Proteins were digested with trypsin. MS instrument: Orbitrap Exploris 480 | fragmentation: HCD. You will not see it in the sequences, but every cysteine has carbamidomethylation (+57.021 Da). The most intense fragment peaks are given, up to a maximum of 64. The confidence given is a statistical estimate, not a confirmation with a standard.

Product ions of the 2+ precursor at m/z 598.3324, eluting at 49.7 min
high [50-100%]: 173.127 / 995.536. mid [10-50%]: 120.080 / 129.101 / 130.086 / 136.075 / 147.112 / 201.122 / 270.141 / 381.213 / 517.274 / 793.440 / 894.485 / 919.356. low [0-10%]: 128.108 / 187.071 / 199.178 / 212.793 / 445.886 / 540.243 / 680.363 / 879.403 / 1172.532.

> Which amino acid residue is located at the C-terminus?
Lysine [K].

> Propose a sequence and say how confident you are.
TVTTLEGLFSK (0.99)

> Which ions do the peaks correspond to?
120.080 imm F | 129.101 y1-H2O | 130.086 y1-NH3 | 147.112 y1 | 173.127 a2 | 187.071 internal EG | 201.122 b2 | 381.213 y3 | 680.363 y6 | 793.440 y7 | 894.485 y8 | 995.536 y9